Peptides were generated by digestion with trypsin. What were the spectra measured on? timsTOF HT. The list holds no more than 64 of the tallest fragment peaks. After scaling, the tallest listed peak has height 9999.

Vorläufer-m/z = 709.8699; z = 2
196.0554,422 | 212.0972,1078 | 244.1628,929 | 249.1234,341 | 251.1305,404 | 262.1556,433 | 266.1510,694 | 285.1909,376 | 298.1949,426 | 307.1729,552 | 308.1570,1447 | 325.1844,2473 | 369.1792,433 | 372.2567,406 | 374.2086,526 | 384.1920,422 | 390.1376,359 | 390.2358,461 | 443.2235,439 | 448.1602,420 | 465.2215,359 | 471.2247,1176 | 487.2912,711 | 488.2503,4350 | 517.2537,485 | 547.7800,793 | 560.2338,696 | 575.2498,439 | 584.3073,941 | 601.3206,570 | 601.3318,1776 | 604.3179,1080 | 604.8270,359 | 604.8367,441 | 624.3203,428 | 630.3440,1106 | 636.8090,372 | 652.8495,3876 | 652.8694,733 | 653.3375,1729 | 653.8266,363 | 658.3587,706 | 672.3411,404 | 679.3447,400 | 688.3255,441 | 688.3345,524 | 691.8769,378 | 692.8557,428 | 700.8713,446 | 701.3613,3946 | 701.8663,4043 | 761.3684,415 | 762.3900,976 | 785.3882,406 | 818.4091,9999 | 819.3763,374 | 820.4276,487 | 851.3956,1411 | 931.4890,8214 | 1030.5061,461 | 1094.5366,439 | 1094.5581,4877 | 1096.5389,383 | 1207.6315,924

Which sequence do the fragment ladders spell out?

The neutral mass is 1417.725 Da for the 2+ precursor at m/z 709.8699.

y ladder as read from the C-terminus, with water plus a proton (19.018) as the base:
y2 244.1628: +225.1450 = a gap that fits K + P (order open)
y3 372.2567: +128.0939 = K
y5 630.3440: +258.0873 = tentatively E + E
y7 818.4091: +188.0651 = a gap that fits G + M, or S + T (order open)
y8 931.4890: +113.0799 = L/I
y9 1094.5581: +163.0691 = Y
y10 1207.6315: +113.0734 = L/I
Subtracting the last y ion from MH+: 211.10 = a gap that fits N + P (order open)

Stepping through the b ions from the N-terminus, beginning from a proton (1.007):
b(n) 325.1844: +324.1771 = an unresolved gap
b(n) 488.2503: +163.0659 = Y
b(n) 601.3318: +113.0815 = L/I
b(n) 658.3587: +57.0269 = G

From b 658.3587, y 630.3440 and the neutral mass: 131.04 = M

That gives [gap 211.10]LYLGM[gap 258.0873]K[gap 225.1450]; these steps do not settle the rest. I and L are not distinguished.

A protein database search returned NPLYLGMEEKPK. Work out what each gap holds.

211.10 = NP (calculated 211.096)
258.0873 = EE (calculated 258.085)
225.1450 = PK (calculated 225.148)
Total: 1417.728 Da calculated, 1417.725 Da from the precursor.

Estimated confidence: 0.99
Fragment matches: {"244.1628": "y2", "307.1729": "b3-H2O", "308.1570": "b3-NH3", "325.1844": "b3", "372.2567": "y3", "374.2086": "internal PLY", "390.2358": "internal LYL", "471.2247": "b4-NH3", "487.2912": "internal PLYL", "488.2503": "b4", "547.7800": "y9++", "584.3073": "b5-NH3", "601.3318": "b5", "604.3179": "y10++", "630.3440": "y5", "636.8090": "b11++", "652.8495": "y11++", "658.3587": "b6", "700.8713": "prec-H2O++", "701.3613": "prec-NH3++", "701.8663": "prec-NH3++ isotope", "818.4091": "y7", "931.4890": "y8", "1094.5581": "y9", "1207.6315": "y10"}